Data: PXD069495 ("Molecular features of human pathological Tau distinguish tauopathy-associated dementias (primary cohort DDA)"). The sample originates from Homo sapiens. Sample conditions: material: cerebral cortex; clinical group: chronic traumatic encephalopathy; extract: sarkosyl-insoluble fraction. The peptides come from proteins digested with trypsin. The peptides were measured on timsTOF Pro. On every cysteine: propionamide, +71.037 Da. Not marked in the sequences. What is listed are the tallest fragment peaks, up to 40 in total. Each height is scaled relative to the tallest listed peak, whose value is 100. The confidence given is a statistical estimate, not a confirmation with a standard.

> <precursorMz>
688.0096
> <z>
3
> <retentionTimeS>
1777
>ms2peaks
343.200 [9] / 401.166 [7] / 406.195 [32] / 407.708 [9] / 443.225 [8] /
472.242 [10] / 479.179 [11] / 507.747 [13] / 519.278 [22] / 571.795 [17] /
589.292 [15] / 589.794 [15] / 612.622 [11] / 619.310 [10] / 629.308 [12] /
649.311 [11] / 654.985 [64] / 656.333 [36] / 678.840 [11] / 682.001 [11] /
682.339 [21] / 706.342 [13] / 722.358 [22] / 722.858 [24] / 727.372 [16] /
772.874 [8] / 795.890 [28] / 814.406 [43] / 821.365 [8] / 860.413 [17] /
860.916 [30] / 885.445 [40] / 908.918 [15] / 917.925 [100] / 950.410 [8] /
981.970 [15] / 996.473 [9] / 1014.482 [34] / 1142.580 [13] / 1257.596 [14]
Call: VKDEFSVDKEASAHISGDK (high, 99%)
Mods: none
Calculated mass: 2061.0015 Da
Mass error: +2.7 ppm
Intensity explained: 94%
Precursor neutral mass: 2061.007 Da
Stretches of unproven order: S16-K19
Fragment annotation:
343.200 b3
406.195 y4
407.708 y8^2+
443.225 y9^2+
472.242 b4
479.179 internal-DEFS
507.747 y10^2+
519.278 y5
571.795 y11^2+
589.292 b10^2+
589.794 b10^2+ iso1
619.310 b5
629.308 y12^2+
654.985 y18^3+
656.333 y6
678.840 y13^2+
682.001 prec-H2O^3+
682.339 prec-NH3^3+
706.342 b6
722.358 y14^2+
722.858 y14^2+ iso1
727.372 y7
795.890 y15^2+
814.406 y8
860.413 y16^2+
860.916 y16^2+ iso1
885.445 y9
908.918 y17-H2O^2+
917.925 y17^2+
981.970 y18^2+
996.473 y10-H2O
1014.482 y10
1142.580 y11
1257.596 y12